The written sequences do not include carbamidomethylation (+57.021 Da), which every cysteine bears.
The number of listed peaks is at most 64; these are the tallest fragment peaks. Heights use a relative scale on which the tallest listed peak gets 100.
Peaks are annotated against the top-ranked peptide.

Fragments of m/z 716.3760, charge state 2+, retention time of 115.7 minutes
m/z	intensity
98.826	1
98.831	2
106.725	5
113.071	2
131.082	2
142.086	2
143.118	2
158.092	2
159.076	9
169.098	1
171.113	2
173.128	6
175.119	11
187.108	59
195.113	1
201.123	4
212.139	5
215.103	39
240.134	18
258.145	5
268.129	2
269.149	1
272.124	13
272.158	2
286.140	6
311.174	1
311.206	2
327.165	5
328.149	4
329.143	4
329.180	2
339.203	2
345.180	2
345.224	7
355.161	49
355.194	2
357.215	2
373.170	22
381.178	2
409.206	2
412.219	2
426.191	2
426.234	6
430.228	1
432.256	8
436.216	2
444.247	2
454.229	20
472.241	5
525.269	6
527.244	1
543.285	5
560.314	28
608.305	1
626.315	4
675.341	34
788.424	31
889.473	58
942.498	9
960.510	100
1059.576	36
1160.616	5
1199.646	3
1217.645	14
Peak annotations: no assignments
Top candidate: not identified

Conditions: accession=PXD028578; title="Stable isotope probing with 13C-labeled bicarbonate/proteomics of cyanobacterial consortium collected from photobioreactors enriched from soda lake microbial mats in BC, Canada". Stable isotope probing with 13C-bicarbonate combined with metaproteomics was used to follow carbon transfer from the cyanobacterium Candidatus Phormidium alkaliphilum to heterotrophic members of an alkaliphilic soda-lake consortium. Cultures from a stirred photobioreactor received 2% 13C bicarbonate under a 16:8 h light:dark cycle. Samples were taken initially and at the end of each day and night over two days. Recorded for this sample: organism: cyanobacterial consortium (Candidatus Phormidium alkaliphilum with heterotrophic bacteria); material: cell pellet; treatment: 13C-bicarbonate (2% 13C); setting: stirred photobioreactor, 16:8 h light:dark. Protein digestion was performed with trypsin. Run on Q Exactive, fragmented with HCD.